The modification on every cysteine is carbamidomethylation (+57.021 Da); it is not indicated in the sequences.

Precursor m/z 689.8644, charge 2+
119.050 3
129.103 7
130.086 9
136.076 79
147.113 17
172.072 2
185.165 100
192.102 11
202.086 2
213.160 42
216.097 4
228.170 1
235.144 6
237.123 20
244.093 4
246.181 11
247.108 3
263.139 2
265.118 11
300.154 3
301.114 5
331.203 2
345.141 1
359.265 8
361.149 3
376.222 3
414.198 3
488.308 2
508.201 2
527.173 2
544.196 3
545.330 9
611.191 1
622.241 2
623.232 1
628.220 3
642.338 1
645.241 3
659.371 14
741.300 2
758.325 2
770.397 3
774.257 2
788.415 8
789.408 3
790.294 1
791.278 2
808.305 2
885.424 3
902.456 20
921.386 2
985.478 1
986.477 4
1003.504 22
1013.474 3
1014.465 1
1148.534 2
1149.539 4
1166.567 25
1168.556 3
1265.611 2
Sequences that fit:
* LVYTNENGEIVK	0.50
* LVYTNENGELVK	0.50
Neutral mass: 1377.714 Da
Peak assignments under the best match: 147.113 is y1; 246.181 is y2; 359.265 is y3; 488.308 is y4; 545.330 is y5; 659.371 is y6; 788.415 is y7; 902.456 is y8; 1003.504 is y9; 1166.567 is y10; 213.160 is b2; 376.222 is b3; 129.103 is y1-18; 130.086 is y1-17; 228.170 is y2-18; 770.397 is y7-18; 885.424 is y8-17; 986.477 is y9-17; 1149.539 is y10-17; 185.165 is a2; 172.072 is int NG; 216.097 is int TN; 235.144 is int VY-28; 237.123 is int YT-28; 244.093 is int NE; 247.108 is int YT-18; 263.139 is int VY; 265.118 is int YT; 300.154 is int GEI; 301.114 is int ENG; 345.141 is int TNE; 414.198 is int NGEI; 508.201 is int YTNE; 136.076 is imm. Y

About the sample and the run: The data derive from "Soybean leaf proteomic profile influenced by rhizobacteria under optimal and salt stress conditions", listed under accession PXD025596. The sample was sourced from Glycine max. Experimental condition: material: leaf; setting: growth chamber, vermiculite; time: 28 days after planting. Proteins were subjected to digestion with trypsin. The data come from Q Exactive HF.